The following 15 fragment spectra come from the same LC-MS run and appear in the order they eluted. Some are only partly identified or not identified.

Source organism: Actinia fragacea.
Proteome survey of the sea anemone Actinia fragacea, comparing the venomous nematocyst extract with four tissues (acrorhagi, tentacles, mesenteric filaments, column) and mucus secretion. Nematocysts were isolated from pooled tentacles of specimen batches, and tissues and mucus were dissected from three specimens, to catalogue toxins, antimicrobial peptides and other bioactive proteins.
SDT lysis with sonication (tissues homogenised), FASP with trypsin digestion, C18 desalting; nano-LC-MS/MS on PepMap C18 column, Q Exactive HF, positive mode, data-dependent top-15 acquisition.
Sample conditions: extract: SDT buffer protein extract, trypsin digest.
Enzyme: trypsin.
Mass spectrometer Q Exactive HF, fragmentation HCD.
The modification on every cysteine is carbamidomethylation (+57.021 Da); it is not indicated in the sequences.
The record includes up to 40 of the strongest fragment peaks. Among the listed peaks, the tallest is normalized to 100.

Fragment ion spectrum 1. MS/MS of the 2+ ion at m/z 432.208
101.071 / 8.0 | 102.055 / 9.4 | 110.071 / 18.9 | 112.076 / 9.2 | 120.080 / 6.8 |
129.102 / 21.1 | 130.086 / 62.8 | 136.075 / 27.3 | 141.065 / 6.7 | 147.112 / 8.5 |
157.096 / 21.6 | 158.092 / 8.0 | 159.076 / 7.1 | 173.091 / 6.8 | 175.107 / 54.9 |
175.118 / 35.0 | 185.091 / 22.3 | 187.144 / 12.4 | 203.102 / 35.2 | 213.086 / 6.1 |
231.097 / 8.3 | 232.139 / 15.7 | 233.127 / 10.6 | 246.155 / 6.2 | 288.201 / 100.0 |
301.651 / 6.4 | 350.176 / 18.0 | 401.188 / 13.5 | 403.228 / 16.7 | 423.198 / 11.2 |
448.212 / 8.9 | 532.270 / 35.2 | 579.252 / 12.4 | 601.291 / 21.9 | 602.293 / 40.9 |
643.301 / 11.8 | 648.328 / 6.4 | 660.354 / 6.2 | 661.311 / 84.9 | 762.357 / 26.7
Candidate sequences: unassigned
Precursor neutral mass: 862.401 Da

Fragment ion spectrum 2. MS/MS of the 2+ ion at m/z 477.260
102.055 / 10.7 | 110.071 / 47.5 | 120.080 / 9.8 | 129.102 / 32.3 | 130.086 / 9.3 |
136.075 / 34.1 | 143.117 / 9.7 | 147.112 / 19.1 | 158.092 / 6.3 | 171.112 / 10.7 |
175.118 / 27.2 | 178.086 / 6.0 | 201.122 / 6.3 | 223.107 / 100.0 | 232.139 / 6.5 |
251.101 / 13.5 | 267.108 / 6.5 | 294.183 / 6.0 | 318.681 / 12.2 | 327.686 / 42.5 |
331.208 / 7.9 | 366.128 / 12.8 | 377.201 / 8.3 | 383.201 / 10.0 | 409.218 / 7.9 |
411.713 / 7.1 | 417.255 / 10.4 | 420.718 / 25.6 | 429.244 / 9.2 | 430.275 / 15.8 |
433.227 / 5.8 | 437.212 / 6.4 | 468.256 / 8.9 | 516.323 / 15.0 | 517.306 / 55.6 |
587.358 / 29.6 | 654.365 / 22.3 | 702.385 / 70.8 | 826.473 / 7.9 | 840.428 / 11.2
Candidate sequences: {"LGEHSVVGR": 0.99}
Theoretical neutral mass: 952.5090 Da
Explained intensity: 47%
Bonds covered: 8 of 8
Protein: Superoxide dismutase [Cu-Zn] (LOC116305326, A0A6P8IYQ1)
Location: 106-114
Precursor neutral mass: 952.505 Da
Peak assignments: 175.12: y1, 232.14: y2, 331.21: y3, 430.28: y4, 517.31: y5, 654.37: y6, 327.69: y6²⁺, 840.43: y8, 420.72: y8²⁺, 171.11: b2, 437.21: b4, 158.09: y1-NH3, 318.68: y6-H2O²⁺, 383.20: y7-H2O²⁺, 411.71: y8-H2O²⁺, 143.12: a2, 409.22: a4, 468.26: precursor-H2O²⁺, 267.11: internal-EH, 102.06: immonium E, 110.07: immonium H

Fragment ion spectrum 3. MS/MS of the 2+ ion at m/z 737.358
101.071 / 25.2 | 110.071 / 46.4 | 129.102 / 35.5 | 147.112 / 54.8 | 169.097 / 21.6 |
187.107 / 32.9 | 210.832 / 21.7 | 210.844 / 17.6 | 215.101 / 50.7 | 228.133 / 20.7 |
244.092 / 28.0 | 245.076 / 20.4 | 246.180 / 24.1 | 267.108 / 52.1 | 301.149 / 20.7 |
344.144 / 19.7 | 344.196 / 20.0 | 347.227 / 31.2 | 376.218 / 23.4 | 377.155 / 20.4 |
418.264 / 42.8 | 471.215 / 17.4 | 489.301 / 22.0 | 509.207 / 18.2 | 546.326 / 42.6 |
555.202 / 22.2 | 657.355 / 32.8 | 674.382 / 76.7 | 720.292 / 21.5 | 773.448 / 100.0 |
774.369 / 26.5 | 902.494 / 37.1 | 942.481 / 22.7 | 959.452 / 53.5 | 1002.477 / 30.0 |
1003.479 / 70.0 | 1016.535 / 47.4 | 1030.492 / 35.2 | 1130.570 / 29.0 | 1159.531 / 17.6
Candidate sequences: {"VDENNEVQQATVK": 0.99}
Theoretical neutral mass: 1472.7107 Da
Explained intensity: 60%
Bonds covered: 11 of 12
Protein: NudC domain-containing protein 1 (LOC116296445, A0A6P8I5Q9)
Location: 79-91
Precursor neutral mass: 1472.701 Da
Peak assignments: 147.11: y1, 246.18: y2, 347.23: y3, 418.26: y4, 546.33: y5, 674.38: y6, 773.45: y7, 902.49: y8, 1016.54: y9, 1130.57: y10, 215.10: b2, 344.14: b3, 129.10: y1-H2O, 657.36: y6-NH3, 555.20: b5-NH3, 187.11: a2, 228.13: internal-VQ, 244.09: internal-EN, 245.08: internal-DE, 301.15: internal-QAT, 471.22: internal-NEVQ, 101.07: immonium Q

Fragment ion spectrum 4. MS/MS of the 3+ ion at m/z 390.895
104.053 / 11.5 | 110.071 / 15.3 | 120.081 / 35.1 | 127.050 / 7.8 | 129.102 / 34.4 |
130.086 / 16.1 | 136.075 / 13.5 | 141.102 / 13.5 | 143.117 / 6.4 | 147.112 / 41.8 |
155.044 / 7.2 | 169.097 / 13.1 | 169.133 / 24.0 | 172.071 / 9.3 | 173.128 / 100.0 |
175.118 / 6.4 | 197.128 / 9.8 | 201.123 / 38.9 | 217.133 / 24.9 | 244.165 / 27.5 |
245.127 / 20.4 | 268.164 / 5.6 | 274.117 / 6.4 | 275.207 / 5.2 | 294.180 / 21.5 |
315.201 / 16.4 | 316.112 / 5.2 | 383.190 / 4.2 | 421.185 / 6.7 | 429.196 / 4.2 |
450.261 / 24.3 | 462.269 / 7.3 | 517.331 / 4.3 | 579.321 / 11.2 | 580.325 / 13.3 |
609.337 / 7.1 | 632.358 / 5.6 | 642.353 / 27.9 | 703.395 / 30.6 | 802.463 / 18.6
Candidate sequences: {"SLAPVADELKK": 0.99}
Theoretical neutral mass: 1169.6656 Da
Explained intensity: 61%
Bonds covered: 8 of 10
Protein: Phosphoglycerate kinase (LOC116299999, A0A6P8IBD6)
Location: 75-85
Precursor neutral mass: 1169.663 Da
Peak assignments: 147.11: y1, 275.21: y2, 517.33: y4, 632.36: y5, 703.40: y6, 802.46: y7, 450.26: y8²⁺, 201.12: b2, 129.10: y1-H2O, 130.09: y1-NH3, 173.13: a2, 244.17: a3, 141.10: internal-AP-CO, 169.10: internal-AP, 169.13: internal-PV-CO, 197.13: internal-PV, 268.16: internal-APV, 316.11: internal-ADE, 383.19: internal-PVAD, 429.20: internal-ADEL

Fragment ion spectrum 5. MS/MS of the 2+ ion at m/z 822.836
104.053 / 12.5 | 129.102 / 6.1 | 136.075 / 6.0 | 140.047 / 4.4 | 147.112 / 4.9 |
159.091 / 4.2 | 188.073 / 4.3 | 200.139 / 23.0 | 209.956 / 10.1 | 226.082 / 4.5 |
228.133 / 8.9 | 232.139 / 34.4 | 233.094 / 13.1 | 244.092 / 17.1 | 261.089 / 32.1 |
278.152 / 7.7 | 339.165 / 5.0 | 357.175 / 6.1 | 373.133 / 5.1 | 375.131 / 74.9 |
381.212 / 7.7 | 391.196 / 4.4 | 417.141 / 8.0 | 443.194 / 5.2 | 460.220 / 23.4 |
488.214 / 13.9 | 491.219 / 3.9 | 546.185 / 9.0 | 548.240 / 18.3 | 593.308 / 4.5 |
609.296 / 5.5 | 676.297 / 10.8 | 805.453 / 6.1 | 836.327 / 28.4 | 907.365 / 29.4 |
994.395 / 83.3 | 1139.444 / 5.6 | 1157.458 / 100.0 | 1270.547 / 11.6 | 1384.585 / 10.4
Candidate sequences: {"MENIYSACQGGSDGR": 0.99}
Theoretical neutral mass: 1643.6668 Da
Explained intensity: 86%
Bonds covered: 10 of 14
Protein: Guanylate cyclase (LOC116296150, A0A6P8HXB2)
Location: 274-288
Precursor neutral mass: 1643.657 Da
Peak assignments: 232.14: y2, 491.22: y5, 548.24: y6, 676.30: y7, 836.33: y8, 907.37: y9, 994.40: y10, 1157.46: y11, 1270.55: y12, 1384.59: y13, 261.09: b2, 375.13: b3, 488.21: b4, 1139.44: y11-H2O, 233.09: a2, 460.22: a4, 200.14: internal-NI-CO, 226.08: internal-EN-H2O, 228.13: internal-NI, 244.09: internal-EN, 339.17: internal-ENI-H2O, 357.18: internal-ENI, 391.20: internal-NIY, 104.05: immonium M, 136.08: immonium Y

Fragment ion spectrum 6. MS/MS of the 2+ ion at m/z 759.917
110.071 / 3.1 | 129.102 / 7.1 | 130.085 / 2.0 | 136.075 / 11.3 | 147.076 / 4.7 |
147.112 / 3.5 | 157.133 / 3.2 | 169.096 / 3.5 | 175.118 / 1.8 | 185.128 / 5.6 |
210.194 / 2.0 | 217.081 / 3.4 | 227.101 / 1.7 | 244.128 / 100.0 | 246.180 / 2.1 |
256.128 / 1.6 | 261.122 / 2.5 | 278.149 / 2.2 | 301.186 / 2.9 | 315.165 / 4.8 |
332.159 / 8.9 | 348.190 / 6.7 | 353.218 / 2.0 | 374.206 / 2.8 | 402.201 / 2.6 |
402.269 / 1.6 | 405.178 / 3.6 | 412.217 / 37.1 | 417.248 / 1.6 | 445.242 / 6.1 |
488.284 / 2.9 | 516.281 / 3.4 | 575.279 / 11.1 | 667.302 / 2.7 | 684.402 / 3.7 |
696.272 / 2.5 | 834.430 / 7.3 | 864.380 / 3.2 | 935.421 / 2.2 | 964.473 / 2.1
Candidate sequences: {"KAGVNTIPGYDGVVK isolated at M+1": 0.55}
Precursor neutral mass: 1517.819 Da (M+1 peak)
Peak assignments: 147.11: y1, 246.18: y2, 402.27: y4, 834.43: y8, 684.40: b7, 129.10: y1-H2O, 130.09: y1-NH3, 136.08: immonium Y

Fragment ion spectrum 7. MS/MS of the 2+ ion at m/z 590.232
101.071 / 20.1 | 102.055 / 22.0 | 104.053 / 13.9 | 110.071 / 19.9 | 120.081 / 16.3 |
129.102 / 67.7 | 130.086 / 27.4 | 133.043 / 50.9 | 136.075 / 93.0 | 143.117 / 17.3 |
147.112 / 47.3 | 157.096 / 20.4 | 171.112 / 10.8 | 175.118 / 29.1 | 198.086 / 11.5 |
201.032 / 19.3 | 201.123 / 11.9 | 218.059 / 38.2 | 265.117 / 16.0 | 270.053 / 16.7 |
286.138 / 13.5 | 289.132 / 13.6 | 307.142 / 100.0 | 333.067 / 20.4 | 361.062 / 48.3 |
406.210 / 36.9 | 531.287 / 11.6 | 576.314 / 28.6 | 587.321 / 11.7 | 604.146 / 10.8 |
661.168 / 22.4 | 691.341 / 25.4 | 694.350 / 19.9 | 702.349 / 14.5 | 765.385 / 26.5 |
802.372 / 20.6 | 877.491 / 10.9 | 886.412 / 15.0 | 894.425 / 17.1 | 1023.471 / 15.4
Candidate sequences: {"CGCQ[Ammonia-loss]DGLVCK": 0.75}
Precursor neutral mass: 1178.449 Da
Peak assignments: 147.11: y1, 307.14: y2, 406.21: y3, 576.31: y5, 691.34: y6, 802.37: y7, 218.06: b2, 604.15: b5, 661.17: b6, 129.10: y1-H2O, 130.09: y1-NH3, 289.13: y2-H2O, 133.04: a1, 286.14: internal-DGL

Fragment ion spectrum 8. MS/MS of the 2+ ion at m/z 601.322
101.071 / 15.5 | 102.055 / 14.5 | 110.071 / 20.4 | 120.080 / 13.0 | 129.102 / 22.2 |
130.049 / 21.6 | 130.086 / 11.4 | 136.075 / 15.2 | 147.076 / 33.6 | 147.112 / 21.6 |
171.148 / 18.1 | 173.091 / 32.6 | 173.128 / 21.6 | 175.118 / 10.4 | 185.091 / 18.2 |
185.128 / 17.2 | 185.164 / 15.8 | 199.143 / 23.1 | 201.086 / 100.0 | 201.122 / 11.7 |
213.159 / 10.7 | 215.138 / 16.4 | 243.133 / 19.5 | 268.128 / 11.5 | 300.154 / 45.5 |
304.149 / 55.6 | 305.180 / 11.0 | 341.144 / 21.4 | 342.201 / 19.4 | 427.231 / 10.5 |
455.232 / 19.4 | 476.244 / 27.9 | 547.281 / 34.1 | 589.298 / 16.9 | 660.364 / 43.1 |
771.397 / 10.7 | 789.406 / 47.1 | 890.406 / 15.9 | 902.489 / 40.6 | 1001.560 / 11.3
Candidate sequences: {"AEVLELAGNASK": 0.99}
Theoretical neutral mass: 1200.6350 Da
Explained intensity: 61%
Bonds covered: 8 of 11
Protein: Histone H2A (LOC116306884, A0A6P8IZD9)
Location: 63-74
Precursor neutral mass: 1200.629 Da
Peak assignments: 147.11: y1, 305.18: y3, 476.24: y5, 547.28: y6, 660.36: y7, 789.41: y8, 902.49: y9, 1001.56: y10, 201.09: b2, 300.15: b3, 129.10: y1-H2O, 130.09: y1-NH3, 771.40: y8-H2O, 173.09: a2, 185.13: internal-LA, 185.16: internal-VL-CO, 213.16: internal-VL, 215.14: internal-LE-CO, 243.13: internal-LE, 342.20: internal-EVL, 102.06: immonium E

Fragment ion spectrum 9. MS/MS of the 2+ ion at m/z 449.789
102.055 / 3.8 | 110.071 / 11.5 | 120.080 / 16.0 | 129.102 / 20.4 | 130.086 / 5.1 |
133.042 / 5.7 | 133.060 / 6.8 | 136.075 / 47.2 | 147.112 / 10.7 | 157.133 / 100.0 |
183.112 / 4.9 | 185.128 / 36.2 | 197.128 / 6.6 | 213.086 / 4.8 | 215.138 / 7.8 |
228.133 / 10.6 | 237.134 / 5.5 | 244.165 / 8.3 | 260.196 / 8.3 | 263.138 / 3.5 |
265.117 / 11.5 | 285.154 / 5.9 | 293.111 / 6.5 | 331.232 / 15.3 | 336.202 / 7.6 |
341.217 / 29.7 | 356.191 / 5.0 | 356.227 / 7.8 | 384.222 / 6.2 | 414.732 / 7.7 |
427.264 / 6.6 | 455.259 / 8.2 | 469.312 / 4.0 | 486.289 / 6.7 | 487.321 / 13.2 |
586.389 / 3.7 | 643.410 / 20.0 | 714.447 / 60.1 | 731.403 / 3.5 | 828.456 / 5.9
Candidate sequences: {"AIAGVGVALK": 0.99}
Theoretical neutral mass: 897.5648 Da
Explained intensity: 62%
Bonds covered: 7 of 9
Protein: Serine hydroxymethyltransferase (LOC116295461, A0A6P8HUZ8)
Location: 321-330
Precursor neutral mass: 897.563 Da
Peak assignments: 147.11: y1, 260.20: y2, 331.23: y3, 487.32: y5, 244.17: y5²⁺, 586.39: y6, 643.41: y7, 714.45: y8, 185.13: b2, 129.10: y1-H2O, 130.09: y1-NH3, 157.13: a2, 228.13: internal-AGV, 285.15: internal-AGVG, 341.22: internal-IAGV

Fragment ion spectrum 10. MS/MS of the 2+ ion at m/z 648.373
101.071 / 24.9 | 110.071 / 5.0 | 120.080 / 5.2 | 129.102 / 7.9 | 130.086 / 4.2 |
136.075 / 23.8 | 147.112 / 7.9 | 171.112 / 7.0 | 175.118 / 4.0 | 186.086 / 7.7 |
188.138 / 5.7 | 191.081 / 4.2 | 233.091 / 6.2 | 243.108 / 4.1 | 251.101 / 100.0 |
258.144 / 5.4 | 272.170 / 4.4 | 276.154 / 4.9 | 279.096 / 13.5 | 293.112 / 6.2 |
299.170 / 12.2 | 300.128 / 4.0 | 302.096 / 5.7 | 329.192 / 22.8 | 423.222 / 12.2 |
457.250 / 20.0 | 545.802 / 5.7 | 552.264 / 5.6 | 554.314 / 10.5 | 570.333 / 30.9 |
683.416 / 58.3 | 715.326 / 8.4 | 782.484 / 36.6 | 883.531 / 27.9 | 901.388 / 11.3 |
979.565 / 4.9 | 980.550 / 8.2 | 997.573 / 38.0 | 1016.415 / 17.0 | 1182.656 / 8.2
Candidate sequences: {"LGQNTVLLQGPR": 0.99}
Theoretical neutral mass: 1294.7357 Da
Explained intensity: 56%
Bonds covered: 11 of 11
Protein: 60S ribosomal protein L18-like (LOC116304908, A0A6P8IWZ8)
Location: 132-143
Precursor neutral mass: 1294.731 Da
Peak assignments: 175.12: y1, 272.17: y2, 329.19: y3, 457.25: y4, 570.33: y5, 683.42: y6, 782.48: y7, 883.53: y8, 997.57: y9, 1182.66: y11, 171.11: b2, 299.17: b3, 979.57: y9-H2O, 980.55: y9-NH3, 554.31: y10-H2O²⁺, 186.09: internal-GQ, 243.11: internal-QN, 300.13: internal-GQN, 101.07: immonium Q

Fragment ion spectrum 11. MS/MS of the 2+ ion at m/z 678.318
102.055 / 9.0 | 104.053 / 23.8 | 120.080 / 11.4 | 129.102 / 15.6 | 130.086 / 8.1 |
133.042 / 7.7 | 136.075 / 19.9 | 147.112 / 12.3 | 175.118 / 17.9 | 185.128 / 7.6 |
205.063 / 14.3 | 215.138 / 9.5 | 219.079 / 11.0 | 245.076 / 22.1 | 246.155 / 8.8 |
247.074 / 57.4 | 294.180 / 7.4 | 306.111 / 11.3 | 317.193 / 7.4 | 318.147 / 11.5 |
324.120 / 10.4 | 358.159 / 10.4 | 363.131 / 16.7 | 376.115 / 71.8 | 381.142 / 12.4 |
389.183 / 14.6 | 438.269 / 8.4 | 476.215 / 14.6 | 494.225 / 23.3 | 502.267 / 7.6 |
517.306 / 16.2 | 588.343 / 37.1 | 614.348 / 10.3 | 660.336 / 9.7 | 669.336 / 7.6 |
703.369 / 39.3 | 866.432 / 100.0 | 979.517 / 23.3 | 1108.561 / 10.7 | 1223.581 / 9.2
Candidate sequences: {"MDEIYDATVAAR isolated at M+1": 0.99}
Theoretical neutral mass: 1353.6235 Da
Explained intensity: 66%
Bonds covered: 10 of 11
Protein: Uncharacterized protein LOC116302910 (LOC116302910, A0A6P8INU6)
Location: 8-19
Precursor neutral mass: 1354.621 Da (M+1 peak)
Peak assignments: 175.12: y1, 246.16: y2, 317.19: y3, 517.31: y5, 588.34: y6, 703.37: y7, 866.43: y8, 979.52: y9, 1108.56: y10, 1223.58: y11, 247.07: b2, 376.12: b3, 219.08: a2, 245.08: internal-DE, 358.16: internal-DEI, 102.06: immonium E, 104.05: immonium M, 136.08: immonium Y

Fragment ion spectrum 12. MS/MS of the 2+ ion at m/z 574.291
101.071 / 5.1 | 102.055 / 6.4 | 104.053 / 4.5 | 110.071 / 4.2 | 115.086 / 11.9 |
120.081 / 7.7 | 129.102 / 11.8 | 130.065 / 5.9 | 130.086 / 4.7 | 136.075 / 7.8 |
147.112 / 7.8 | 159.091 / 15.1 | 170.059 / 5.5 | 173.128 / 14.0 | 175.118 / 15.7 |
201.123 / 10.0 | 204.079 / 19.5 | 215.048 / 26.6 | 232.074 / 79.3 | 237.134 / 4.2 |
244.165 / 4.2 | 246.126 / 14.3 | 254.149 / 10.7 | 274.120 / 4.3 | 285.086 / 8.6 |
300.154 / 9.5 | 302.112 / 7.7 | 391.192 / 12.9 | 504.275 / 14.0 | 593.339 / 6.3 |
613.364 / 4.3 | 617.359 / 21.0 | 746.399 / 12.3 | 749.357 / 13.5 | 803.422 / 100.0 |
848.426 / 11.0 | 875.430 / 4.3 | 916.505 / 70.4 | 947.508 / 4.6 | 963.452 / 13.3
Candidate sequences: {"ACIGELLSER": 0.99}
Theoretical neutral mass: 1146.5703 Da
Explained intensity: 66%
Bonds covered: 7 of 9
Protein: Triosephosphate isomerase (LOC116304410, A0A6P8IS64)
Location: 124-133
Precursor neutral mass: 1146.567 Da
Peak assignments: 175.12: y1, 391.19: y3, 504.28: y4, 617.36: y5, 746.40: y6, 803.42: y7, 916.51: y8, 232.07: b2, 204.08: a2, 173.13: internal-LS-CO, 201.12: internal-LS, 246.13: internal-CI-CO, 274.12: internal-CI, 300.15: internal-IGE, 102.06: immonium E

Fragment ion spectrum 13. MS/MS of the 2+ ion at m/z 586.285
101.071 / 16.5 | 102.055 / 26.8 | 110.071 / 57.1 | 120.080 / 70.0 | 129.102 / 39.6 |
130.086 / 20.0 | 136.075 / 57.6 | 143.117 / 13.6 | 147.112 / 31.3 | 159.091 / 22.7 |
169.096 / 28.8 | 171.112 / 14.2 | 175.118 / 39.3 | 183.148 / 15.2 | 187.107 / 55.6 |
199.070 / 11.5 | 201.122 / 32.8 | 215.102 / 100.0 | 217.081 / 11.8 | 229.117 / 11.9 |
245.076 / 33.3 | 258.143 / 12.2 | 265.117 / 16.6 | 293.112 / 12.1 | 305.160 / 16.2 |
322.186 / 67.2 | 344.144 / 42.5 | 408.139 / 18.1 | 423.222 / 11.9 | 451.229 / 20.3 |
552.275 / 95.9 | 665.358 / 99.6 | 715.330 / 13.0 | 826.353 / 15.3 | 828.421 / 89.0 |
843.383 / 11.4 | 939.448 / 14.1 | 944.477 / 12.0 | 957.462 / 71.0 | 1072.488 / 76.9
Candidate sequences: {"VDEYLTEFR": 0.99}
Theoretical neutral mass: 1170.5557 Da
Explained intensity: 73%
Bonds covered: 8 of 8
Protein: Guanylate-binding protein 4-like (LOC116308678, A0A6P8JBE5)
Location: 397-405
Precursor neutral mass: 1170.555 Da
Peak assignments: 175.12: y1, 322.19: y2, 451.23: y3, 552.28: y4, 665.36: y5, 828.42: y6, 957.46: y7, 1072.49: y8, 215.10: b2, 344.14: b3, 305.16: y2-NH3, 939.45: y7-H2O, 187.11: a2, 217.08: internal-DE-CO, 245.08: internal-DE, 265.12: internal-EY-CO, 293.11: internal-EY, 408.14: internal-DEY, 102.06: immonium E, 120.08: immonium F, 136.08: immonium Y

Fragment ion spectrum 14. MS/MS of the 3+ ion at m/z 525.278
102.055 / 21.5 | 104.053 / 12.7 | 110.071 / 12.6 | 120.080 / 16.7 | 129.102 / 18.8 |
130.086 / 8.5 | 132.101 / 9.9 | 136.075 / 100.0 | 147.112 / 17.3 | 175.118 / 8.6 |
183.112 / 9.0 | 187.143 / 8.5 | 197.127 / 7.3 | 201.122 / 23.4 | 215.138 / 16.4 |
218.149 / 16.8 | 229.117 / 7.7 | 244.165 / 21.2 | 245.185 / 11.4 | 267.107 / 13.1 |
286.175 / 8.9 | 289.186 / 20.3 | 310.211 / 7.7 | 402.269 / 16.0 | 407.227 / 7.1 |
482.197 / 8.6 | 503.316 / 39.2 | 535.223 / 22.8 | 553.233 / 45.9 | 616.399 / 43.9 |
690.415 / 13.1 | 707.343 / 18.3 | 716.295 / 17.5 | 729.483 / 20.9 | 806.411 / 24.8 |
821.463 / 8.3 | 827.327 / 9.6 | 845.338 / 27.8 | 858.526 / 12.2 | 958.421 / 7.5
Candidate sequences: no reliable match
Precursor neutral mass: 1572.812 Da

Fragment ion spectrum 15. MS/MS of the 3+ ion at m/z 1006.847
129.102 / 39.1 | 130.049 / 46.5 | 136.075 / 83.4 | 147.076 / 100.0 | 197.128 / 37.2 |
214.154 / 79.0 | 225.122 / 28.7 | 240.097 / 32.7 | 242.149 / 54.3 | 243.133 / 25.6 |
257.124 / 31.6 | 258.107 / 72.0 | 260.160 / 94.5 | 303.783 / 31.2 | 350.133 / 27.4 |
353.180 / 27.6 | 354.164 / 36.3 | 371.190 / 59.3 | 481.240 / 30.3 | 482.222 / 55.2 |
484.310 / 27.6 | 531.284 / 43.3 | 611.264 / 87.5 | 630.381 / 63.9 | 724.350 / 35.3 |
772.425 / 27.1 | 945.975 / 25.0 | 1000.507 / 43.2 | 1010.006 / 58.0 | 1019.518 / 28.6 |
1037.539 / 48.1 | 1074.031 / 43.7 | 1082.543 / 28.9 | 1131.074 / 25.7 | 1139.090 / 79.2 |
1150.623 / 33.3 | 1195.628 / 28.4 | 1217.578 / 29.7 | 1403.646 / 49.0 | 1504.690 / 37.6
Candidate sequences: {"QLEQEILQQQLMQEQLHQQIQQQK isolated at M+1": 0.75, "QLEQ[Deamidated]EILQQQLMQEQLHQQIQQQK": 0.10}
Protein: Splicing factor 3B subunit 2-like isoform X1 (LOC116292718, A0A6P8HTC4)
Location: 176-199
Precursor neutral mass: 3017.519 Da (M+1 peak)
Peak assignments (top candidate): 531.28: y4, 772.43: y6, 1037.54: y8, 1150.62: y9, 1082.54: y17²⁺, 1139.09: y18²⁺, 1195.63: y19²⁺, 242.15: b2, 371.19: b3, 129.10: y1-H2O, 945.98: y15-NH3²⁺, 1010.01: y16-NH3²⁺, 1074.03: y17-NH3²⁺, 225.12: b2-NH3, 353.18: b3-H2O, 354.16: b3-NH3, 481.24: b4-H2O, 482.22: b4-NH3, 611.26: b5-NH3, 724.35: b6-NH3, 214.15: a2, 1000.51: precursor-H2O³⁺, 240.10: internal-EQ-H2O, 243.13: internal-LE, 257.12: internal-QQ, 258.11: internal-EQ